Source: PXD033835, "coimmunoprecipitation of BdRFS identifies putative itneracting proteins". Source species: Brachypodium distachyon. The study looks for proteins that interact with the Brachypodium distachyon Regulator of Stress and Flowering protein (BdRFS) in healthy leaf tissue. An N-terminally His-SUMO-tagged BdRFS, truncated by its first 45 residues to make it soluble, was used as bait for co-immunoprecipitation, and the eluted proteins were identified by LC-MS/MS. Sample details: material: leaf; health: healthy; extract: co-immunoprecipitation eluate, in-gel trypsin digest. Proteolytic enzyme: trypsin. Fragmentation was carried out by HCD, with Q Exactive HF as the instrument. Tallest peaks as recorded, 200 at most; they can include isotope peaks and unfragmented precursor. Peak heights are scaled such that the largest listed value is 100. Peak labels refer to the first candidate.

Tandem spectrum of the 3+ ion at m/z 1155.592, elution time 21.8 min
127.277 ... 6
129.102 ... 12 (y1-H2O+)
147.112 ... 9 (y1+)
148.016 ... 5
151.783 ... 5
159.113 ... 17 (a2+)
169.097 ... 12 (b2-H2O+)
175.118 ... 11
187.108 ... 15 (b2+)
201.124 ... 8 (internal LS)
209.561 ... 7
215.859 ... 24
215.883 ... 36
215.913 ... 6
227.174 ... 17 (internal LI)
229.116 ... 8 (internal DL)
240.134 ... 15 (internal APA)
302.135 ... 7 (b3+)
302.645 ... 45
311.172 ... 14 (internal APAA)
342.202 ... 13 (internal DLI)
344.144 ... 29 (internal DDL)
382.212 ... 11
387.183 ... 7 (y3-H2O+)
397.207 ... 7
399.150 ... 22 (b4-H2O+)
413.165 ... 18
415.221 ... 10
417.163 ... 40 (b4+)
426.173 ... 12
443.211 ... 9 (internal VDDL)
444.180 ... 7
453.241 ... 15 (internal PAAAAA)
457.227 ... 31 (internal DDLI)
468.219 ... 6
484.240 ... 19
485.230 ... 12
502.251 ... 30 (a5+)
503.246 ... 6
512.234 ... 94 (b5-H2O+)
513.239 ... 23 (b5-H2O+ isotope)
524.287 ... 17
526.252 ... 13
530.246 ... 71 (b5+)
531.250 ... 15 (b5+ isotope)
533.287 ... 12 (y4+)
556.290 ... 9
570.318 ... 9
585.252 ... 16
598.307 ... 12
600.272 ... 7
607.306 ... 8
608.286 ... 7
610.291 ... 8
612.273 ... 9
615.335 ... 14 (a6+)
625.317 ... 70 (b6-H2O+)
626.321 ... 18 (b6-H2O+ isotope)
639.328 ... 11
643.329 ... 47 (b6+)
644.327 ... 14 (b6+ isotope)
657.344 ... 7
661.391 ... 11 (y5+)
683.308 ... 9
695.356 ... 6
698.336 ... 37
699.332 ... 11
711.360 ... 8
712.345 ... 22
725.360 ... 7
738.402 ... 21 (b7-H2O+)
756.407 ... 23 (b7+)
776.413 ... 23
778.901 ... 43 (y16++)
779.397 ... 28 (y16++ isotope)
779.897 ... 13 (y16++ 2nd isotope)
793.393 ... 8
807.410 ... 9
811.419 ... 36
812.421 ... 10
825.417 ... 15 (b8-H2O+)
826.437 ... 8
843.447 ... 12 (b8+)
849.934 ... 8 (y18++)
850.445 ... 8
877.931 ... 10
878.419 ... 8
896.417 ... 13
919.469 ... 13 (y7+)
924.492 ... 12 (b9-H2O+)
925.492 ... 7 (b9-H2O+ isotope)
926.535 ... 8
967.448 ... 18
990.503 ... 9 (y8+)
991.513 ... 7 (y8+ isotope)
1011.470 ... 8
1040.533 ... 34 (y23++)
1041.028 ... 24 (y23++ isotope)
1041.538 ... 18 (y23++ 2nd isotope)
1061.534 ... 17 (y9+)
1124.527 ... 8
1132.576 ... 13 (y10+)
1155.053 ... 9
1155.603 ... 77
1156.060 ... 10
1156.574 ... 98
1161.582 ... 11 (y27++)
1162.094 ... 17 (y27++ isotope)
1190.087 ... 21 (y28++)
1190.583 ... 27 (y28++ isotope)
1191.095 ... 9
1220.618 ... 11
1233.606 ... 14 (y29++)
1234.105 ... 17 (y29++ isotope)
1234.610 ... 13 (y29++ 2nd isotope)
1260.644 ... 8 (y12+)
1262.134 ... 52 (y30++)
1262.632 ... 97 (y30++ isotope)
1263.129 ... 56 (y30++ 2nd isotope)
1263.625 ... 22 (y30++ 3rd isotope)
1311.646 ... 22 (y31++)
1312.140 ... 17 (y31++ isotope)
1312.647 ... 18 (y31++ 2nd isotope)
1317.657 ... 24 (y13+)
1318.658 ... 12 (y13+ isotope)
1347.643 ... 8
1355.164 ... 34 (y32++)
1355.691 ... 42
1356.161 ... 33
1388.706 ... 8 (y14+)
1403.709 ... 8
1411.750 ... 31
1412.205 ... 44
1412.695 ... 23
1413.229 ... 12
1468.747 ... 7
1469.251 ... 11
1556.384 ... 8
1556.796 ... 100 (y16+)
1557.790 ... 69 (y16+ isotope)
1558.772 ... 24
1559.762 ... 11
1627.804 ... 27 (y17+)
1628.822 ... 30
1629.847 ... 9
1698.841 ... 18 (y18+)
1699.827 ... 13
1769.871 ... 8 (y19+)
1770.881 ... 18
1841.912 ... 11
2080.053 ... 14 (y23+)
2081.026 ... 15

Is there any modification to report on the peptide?
None.

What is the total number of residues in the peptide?
39 residues long.

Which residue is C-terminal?
Lysine, i.e. K.

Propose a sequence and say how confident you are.
1) SVDDLILSVGSGGGGAPAAAAAAPAAGGAAAAEEKKEEK - 0.99

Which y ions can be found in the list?
y1, y4, y5, y7, y8, y9, y10, y12, y13, y14, y16, y17, y18, y19, y23, y27, y28, y29, y30, y31 and y32.

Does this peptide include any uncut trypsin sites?
Missed cleavage count: 2; located after K35 and K36.

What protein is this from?
60S acidic ribosomal protein P1 (LOC100839013, I1I0I0), residues 54 to 92.